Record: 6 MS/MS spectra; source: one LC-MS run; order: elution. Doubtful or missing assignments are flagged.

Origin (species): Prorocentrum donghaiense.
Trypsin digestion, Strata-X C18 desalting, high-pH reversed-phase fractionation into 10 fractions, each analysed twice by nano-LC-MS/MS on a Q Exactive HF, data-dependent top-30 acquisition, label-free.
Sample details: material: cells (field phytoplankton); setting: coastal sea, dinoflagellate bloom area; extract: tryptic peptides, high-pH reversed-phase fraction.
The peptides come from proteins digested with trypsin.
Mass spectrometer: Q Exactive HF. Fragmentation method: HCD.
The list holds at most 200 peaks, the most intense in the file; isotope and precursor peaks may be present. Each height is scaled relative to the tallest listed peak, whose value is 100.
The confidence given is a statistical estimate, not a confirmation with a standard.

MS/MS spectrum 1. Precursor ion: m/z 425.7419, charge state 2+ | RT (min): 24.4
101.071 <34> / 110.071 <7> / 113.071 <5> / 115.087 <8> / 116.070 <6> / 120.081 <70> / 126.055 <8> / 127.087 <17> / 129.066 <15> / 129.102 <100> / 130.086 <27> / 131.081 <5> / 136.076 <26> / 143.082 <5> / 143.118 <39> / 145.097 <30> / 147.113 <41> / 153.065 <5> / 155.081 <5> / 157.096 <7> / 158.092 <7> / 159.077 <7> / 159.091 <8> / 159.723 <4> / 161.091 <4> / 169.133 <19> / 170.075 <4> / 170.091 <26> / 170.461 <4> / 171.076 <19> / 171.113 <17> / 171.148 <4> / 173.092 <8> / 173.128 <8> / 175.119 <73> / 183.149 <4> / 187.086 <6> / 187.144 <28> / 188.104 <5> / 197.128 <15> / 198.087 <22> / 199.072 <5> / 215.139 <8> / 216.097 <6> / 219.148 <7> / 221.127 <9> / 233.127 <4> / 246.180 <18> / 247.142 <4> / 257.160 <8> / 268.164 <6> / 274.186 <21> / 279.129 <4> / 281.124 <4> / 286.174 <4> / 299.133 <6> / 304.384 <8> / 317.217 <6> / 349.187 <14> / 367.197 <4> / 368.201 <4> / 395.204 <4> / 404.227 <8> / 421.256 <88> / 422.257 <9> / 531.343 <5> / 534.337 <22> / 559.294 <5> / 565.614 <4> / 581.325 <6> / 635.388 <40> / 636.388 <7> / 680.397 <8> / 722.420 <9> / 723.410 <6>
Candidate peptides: {"QSTLFVR": 0.99}
Ion assignments:
y1+: 175.119
y2+: 274.186
y3+: 421.256
y4+: 534.337
y5+: 635.388
y6+: 722.420
b2+: 216.097
y1-NH3+: 158.092
y2-NH3+: 257.160
y3-NH3+: 404.227
b2-H2O+: 198.087
b2-NH3+: 199.072
b3-H2O+: 299.133
b5-H2O+: 559.294
a1+: 101.071
a2+: 188.104
immonium F: 120.081
y3+ isotope: 422.257
y5+ isotope: 636.388

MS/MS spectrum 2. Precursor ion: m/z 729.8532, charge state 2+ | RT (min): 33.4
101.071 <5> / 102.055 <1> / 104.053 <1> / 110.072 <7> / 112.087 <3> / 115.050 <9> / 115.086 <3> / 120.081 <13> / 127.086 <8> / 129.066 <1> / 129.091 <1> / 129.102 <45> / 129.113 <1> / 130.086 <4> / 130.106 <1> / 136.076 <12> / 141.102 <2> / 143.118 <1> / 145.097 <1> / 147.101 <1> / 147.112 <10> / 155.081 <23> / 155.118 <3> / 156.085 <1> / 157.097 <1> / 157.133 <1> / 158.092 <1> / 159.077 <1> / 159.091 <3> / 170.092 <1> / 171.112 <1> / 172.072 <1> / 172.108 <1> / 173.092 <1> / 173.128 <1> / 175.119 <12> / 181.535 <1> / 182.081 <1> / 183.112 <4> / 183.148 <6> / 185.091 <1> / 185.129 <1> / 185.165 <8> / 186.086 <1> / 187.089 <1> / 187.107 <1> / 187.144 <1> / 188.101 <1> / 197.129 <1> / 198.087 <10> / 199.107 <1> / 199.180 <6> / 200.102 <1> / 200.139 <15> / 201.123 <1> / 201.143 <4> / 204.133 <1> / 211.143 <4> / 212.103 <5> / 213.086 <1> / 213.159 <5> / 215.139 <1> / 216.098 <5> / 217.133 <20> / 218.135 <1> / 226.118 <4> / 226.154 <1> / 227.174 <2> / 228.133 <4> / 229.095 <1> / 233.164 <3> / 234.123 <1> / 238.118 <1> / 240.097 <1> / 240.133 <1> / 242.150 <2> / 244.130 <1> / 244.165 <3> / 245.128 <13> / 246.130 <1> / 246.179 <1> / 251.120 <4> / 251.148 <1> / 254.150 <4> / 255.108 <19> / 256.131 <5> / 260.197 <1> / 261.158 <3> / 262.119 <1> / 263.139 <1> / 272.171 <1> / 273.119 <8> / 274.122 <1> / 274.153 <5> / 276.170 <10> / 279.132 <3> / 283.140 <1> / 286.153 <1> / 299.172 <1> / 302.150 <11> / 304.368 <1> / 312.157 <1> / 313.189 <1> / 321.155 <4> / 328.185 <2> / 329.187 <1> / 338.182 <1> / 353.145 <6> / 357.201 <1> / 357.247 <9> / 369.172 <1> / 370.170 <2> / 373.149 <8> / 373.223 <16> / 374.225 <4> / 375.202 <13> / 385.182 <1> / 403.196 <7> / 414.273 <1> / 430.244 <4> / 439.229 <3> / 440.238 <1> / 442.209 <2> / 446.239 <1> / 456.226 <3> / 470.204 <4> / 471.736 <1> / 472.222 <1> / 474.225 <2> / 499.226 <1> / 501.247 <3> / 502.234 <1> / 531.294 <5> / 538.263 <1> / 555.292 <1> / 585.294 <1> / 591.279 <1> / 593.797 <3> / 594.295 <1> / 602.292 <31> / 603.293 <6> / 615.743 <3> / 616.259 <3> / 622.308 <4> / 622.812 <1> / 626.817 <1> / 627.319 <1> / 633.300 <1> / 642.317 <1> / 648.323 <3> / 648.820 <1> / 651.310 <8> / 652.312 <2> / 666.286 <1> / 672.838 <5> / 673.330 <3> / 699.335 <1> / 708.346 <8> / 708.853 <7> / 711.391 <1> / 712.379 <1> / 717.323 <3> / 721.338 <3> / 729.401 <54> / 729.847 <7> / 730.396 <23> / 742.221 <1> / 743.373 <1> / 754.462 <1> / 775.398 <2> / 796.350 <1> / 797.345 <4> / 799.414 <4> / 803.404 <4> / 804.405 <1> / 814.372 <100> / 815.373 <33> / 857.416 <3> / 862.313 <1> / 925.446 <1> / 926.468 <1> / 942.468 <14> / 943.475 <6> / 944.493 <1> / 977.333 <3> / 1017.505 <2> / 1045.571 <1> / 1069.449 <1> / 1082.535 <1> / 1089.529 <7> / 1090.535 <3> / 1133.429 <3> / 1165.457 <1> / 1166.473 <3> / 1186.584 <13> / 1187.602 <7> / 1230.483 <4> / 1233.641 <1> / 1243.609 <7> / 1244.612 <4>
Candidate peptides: {"[Carbamyl]-ATGPFKPDTYRY": 0.85}
Ion assignments:
y1+: 182.081
y2+: 338.182
y3+: 501.247
y4+: 602.292
y5+: 717.323
y6+: 814.372
y7+: 942.468
y7++: 471.736
y8+: 1089.529
y9+: 1186.584
y9++: 593.797
y10+: 1243.609
y10++: 622.308
y11++: 672.838
b1+: 115.050
b2+: 216.098
b3+: 273.119
b4+: 370.170
b8+: 857.416
y2-NH3+: 321.155
y6-NH3+: 797.345
y7-NH3+: 925.446
b2-H2O+: 198.087
b3-H2O+: 255.108
b5-H2O+: 499.226
a2+: 188.101
a3+: 245.128
precursor-NH3++: 721.338
int GP-CO: 127.086
int GP: 155.081
int TG: 159.077
int PD-CO: 185.091
int PD: 213.086
int KP: 226.154
int TGP-H2O: 238.118
int TGP: 256.131
int FK: 276.170
int GPF: 302.150
int PFK: 373.223
int TGPF: 403.196
int GPFK: 430.244
int PDTYR: 633.300
immonium R-NH3: 112.087
immonium F: 120.081
immonium R: 129.113
immonium Y: 136.076
int GP isotope: 156.085
a3+ isotope: 246.130
b3+ isotope: 274.122
int PFK isotope: 374.225
y9++ isotope: 594.295
y4+ isotope: 603.293
y10++ isotope: 622.812
y6+ isotope: 815.373
y7+ isotope: 943.475
y8+ isotope: 1090.535
y10+ isotope: 1244.612

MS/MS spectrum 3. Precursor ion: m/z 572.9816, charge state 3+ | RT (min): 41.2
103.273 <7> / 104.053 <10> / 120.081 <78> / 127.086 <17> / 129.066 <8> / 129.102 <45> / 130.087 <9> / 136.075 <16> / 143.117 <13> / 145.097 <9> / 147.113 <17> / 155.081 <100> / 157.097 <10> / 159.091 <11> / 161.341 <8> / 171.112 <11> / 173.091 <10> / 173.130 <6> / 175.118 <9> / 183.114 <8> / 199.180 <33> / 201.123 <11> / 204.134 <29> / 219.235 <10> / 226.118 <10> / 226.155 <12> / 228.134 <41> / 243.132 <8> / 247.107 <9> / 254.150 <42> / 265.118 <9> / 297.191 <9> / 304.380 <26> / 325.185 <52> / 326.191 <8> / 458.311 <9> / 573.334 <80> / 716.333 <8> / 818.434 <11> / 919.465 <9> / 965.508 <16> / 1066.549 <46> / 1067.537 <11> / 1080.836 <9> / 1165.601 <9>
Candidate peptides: no peptide assigned

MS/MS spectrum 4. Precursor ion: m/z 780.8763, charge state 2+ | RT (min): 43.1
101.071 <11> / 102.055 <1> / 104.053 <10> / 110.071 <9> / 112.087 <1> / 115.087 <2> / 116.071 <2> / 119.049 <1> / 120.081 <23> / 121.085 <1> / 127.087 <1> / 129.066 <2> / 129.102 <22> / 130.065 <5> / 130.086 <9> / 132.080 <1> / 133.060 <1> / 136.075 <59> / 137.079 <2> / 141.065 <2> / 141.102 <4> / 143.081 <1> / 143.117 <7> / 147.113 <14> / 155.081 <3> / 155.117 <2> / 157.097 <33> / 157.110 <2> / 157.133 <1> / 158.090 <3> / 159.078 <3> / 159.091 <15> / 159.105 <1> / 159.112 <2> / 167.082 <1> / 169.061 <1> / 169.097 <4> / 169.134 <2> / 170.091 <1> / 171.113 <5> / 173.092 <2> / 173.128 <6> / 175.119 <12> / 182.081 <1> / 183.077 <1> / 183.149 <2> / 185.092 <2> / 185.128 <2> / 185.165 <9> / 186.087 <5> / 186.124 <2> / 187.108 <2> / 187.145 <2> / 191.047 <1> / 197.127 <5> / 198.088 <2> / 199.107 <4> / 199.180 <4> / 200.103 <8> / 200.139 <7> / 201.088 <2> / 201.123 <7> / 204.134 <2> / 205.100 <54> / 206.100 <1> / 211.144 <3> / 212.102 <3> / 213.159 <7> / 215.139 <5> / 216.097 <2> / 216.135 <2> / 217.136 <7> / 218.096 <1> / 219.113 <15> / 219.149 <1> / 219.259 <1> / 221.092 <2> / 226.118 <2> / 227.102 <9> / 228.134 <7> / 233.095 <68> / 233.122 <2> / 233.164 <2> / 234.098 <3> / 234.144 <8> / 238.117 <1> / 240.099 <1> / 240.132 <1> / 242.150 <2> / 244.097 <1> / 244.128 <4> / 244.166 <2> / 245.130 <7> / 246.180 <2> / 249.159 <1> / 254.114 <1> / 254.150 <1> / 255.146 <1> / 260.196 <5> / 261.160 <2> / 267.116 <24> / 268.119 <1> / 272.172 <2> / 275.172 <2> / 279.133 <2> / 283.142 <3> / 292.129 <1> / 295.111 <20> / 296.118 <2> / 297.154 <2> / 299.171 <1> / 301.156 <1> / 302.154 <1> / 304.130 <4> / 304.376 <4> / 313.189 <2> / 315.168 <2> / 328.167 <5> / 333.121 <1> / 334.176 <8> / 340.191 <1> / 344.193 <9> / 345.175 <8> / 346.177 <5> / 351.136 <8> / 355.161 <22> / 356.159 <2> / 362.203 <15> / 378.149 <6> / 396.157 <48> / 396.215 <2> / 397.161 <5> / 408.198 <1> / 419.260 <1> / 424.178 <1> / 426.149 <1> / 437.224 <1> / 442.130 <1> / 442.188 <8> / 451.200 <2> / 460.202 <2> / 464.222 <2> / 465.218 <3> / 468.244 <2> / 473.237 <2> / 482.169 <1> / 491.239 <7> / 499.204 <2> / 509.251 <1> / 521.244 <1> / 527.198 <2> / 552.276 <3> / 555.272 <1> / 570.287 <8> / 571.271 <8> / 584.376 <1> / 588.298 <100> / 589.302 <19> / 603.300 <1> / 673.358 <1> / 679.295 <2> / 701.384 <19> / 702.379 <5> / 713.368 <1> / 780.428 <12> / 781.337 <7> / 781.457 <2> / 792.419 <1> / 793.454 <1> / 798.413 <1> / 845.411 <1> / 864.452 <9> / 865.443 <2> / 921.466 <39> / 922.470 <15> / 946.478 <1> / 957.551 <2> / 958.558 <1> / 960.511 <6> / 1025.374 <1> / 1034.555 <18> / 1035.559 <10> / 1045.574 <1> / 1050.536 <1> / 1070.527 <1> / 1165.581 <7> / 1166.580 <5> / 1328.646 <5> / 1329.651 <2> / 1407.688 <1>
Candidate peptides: no confident match

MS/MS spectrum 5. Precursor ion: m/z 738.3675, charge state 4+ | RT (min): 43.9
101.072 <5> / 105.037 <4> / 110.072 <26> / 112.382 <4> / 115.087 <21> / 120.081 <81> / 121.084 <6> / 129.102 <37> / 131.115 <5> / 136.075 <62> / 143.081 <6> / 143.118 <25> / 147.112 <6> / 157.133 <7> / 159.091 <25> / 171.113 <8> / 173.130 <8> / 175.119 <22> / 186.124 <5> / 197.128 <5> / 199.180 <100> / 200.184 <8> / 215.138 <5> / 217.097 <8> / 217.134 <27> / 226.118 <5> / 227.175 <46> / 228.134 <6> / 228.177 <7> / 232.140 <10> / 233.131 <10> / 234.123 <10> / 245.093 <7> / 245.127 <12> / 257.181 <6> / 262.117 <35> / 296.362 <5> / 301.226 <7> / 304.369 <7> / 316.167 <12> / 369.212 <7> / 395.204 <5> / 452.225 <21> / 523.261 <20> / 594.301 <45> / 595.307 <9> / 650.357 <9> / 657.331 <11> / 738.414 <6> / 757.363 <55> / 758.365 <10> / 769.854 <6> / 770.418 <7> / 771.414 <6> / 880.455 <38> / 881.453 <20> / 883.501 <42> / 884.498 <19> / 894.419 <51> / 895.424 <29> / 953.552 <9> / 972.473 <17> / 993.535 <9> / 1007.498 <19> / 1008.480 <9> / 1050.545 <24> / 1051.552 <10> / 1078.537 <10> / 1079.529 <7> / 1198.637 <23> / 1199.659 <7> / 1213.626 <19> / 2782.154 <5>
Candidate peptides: {"LLLDSRANPFAVDSN[Deamidated]GNSALHYAAGYGR": 0.75, "LLLDSRANPFAVDSNGN[Deamidated]SALHYAAGYGR": 0.15}
Ion assignments for the leading candidate:
y1+: 175.119
y2+: 232.140
y3+: 395.204
y4+: 452.225
y5+: 523.261
y6+: 594.301
y7+: 757.363
y8+: 894.419
y9+: 1007.498
y10+: 1078.537
y15++: 769.854
b2+: 227.175
b8+: 883.501
b19++: 972.473
a2+: 199.180
int AA-CO: 115.087
int AA: 143.081
int AV-CO: 143.118
int AV: 171.113
int PF-CO: 217.134
int PF: 245.127
int PFA: 316.167
immonium H: 110.072
immonium F: 120.081
immonium Y: 136.075
immonium F isotope: 121.084
a2+ isotope: 200.184
b2+ isotope: 228.177
y6+ isotope: 595.307
y7+ isotope: 758.365
b8+ isotope: 884.498
y8+ isotope: 895.424

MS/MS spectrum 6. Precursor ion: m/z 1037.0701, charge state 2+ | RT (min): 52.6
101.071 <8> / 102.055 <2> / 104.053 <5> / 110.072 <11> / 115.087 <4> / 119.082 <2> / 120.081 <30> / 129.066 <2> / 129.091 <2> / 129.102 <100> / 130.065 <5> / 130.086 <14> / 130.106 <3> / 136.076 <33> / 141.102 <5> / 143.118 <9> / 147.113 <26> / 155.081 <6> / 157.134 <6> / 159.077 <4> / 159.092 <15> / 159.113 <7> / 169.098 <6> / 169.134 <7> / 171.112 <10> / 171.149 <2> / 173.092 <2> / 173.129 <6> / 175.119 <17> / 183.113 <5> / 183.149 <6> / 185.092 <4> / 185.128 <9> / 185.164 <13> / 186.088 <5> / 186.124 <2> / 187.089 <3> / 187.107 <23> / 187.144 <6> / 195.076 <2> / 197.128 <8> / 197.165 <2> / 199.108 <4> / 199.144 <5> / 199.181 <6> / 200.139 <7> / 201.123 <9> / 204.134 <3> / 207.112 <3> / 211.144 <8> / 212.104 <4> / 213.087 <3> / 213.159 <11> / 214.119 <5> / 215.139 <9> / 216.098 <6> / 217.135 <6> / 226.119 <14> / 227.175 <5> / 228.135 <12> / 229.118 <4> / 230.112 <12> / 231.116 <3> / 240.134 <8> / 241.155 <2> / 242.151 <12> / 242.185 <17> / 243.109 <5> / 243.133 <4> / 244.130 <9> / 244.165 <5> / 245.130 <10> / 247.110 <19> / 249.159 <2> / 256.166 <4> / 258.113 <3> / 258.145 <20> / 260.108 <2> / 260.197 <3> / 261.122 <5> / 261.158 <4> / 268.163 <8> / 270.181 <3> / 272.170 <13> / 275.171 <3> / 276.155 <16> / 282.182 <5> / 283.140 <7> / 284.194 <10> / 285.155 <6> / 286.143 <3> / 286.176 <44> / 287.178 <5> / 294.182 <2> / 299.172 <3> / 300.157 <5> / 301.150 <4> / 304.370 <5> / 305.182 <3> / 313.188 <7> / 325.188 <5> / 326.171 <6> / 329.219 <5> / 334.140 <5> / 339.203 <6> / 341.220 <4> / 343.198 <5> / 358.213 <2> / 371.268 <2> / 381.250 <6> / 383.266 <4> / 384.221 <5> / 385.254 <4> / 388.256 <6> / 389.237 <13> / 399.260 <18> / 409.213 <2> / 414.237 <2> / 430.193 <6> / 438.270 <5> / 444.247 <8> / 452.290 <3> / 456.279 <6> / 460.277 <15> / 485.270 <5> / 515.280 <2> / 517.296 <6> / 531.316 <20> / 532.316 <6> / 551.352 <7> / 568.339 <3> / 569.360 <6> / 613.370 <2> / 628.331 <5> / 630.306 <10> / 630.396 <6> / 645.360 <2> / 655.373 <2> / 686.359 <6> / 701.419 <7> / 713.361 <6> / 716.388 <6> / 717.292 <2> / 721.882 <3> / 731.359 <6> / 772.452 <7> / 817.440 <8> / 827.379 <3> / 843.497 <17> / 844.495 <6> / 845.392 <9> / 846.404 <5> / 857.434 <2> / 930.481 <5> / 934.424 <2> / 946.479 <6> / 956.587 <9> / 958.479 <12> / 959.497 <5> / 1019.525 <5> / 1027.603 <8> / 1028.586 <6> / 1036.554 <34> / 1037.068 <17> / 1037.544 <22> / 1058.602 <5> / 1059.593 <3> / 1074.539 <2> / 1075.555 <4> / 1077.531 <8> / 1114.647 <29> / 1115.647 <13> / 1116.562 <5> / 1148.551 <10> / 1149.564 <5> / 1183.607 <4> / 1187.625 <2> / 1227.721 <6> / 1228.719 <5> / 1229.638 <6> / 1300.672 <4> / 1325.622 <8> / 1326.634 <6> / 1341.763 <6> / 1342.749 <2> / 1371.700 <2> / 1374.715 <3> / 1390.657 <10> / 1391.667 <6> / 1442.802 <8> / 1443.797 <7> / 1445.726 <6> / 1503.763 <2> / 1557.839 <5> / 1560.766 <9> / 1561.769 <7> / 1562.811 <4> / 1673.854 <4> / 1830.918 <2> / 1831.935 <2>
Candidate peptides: {"LKSDADTNISAIAAAVAAIEK as its M+1 isotope": 0.99}
Ion assignments:
y1+: 147.113
y2+: 276.155
y3+: 389.237
y4+: 460.277
y5+: 531.316
y7+: 701.419
y8+: 772.452
y9+: 843.497
y10+: 956.587
y11+: 1027.603
y12+: 1114.647
y13+: 1227.721
y14+: 1341.763
y15+: 1442.802
y16+: 1557.839
y19+: 1830.918
b2+: 242.185
b3+: 329.219
b4+: 444.247
b5+: 515.280
b6+: 630.306
b7+: 731.359
b8+: 845.392
b9+: 958.479
b11+: 1116.562
b12+: 1229.638
b13+: 1300.672
b14+: 1371.700
b14++: 686.359
b15++: 721.882
y1-H2O+: 129.102
y1-NH3+: 130.086
y2-H2O+: 258.145
b8-H2O+: 827.379
b15-NH3++: 713.361
int AAA: 214.119
int AAV: 242.151
int AIA: 256.166
int AAAV: 313.188
int SAIA: 343.198
immonium E: 102.055
y1-H2O+ isotope: 130.106
y5+ isotope: 532.316
y9+ isotope: 844.495
y12+ isotope: 1115.647
y13+ isotope: 1228.719
y15+ isotope: 1443.797
y19+ isotope: 1831.935